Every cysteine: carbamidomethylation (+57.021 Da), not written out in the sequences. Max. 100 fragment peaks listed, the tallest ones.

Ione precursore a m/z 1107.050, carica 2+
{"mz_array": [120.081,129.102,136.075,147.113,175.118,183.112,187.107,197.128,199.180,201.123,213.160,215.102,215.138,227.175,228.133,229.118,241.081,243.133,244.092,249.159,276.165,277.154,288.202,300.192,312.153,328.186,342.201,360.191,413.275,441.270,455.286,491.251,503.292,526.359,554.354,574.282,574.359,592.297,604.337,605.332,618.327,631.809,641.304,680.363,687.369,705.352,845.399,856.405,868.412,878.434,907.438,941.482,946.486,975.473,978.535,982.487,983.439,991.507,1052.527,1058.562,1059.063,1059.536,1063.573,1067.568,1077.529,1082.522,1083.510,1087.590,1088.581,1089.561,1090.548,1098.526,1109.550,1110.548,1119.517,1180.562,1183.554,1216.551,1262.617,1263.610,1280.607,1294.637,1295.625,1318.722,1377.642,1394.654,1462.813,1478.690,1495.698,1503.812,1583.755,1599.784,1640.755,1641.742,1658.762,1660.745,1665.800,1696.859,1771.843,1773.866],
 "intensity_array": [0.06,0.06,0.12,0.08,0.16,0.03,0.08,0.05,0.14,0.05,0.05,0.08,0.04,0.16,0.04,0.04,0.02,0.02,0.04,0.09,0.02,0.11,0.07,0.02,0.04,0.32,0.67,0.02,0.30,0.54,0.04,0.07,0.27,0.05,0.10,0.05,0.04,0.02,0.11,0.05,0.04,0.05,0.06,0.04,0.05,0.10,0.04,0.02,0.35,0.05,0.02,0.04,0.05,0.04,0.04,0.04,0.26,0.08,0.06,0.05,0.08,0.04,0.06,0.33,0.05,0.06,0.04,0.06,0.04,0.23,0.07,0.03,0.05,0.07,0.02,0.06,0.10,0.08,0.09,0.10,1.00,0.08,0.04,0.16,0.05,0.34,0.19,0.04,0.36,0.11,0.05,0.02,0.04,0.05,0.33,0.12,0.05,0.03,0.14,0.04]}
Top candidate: IIDVIYTNPTVDYSDNLTR as its M+1 isotope 90%
Modified residues: none
Elemental formula: C98H154N24O34
Matched intensity: 62%
Bonds covered: 14 of 18
Protein's organism: Homo sapiens
Residues whose order the peaks leave open: T10-V11, S14-D15, N16-L17
Fragment ions:
  136.075 imm Y
  175.118 y1
  183.112 int TV-18
  187.107 int DV-28
  197.128 int LT-18
  199.180 a2
  201.123 int TV
  213.160 int VI
  215.102 int DV
  215.138 int LT
  227.175 b2
  228.133 int NL
  229.118 int ID
  249.159 int IY-28
  276.165 y2
  277.154 int IY
  328.186 int IDV
  342.201 b3
  413.275 a4
  441.270 b4
  491.251 int DVIY
  503.292 y4
  526.359 a5
  554.354 b5
  705.352 y6
  868.412 y7
  983.439 y8
  1183.554 y10
  1280.607 y11
  1394.654 y12
  1495.698 y13
  1640.755 y14-18
  1641.742 y14-17
  1658.762 y14
  1771.843 y15

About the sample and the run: In terms of species, the sample is from Homo sapiens. Recorded for this sample: run type: fraction series; strain: HEK293; material: cells; dose: 250 µg peptide; fraction: 02. Enzyme: trypsin. Ion dissociation was performed by HCD.